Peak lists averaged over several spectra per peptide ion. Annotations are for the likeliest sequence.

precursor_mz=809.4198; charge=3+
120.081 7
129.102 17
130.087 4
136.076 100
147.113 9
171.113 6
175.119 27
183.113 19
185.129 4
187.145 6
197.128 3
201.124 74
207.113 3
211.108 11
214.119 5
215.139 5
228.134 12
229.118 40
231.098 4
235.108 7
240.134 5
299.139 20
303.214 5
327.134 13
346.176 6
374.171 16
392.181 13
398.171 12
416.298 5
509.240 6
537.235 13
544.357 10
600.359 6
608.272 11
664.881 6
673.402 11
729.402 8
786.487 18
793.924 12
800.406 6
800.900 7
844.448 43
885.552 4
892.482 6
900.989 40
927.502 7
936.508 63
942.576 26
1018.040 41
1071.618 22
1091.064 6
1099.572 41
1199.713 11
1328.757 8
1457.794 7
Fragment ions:
* 175.12 = y1+ +R
* 303.21 = y2+ +K
* 416.30 = y3+ +L
* 544.36 = y4+ +Q
* 673.40 = y5+ +E
* 786.49 = y6+ +L
* 885.55 = y7+ +V
* 942.58 = y8+ +G
* 1071.62 = y9+ +E
* 1199.71 = y10+ +K
* 600.36 = y10++
* 1328.76 = y11+ +E
* 664.88 = y11++
* 1457.79 = y12+ +E
* 729.40 = y12++
* 793.92 = y13++ +E
* 844.45 = y14++ +T
* 900.99 = y15++ +L
* 936.51 = y16++ +A
* 1018.04 = y17++ +Y
* 1099.57 = y18++ +Y
* 229.12 = b2+ +EV
* 392.18 = b3+ +Y
* 892.48 = y15-NH3++
* 927.50 = y16-H2O++
* 1091.06 = y18-NH3++
* 211.11 = b2-H2O+
* 374.17 = b3-H2O+
* 537.24 = b4-H2O+
* 608.27 = b5-H2O+
* 201.12 = a2+
* 185.13 = AL internal
* 187.15 = LT-CO internal
* 197.13 = LT-H2O internal
* 207.11 = YA-CO internal
* 215.14 = LT internal
* 231.10 = TE internal
* 235.11 = YA internal
* 299.14 = YY-CO internal
* 327.13 = YY internal
* 398.17 = YYA internal
* 136.08 = immonium Y
Best hit: EVYYALTEEEKEGVLEQLKR
How sure: near certain
Next best: nothing close
PTMs: none
Formula: C108H172N26O37
Explained intensity: 88%
Bonds covered: 18 of 19
Species: Escherichia coli

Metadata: The sample was obtained from Escherichia coli. MS2 fragmentation method: HCD.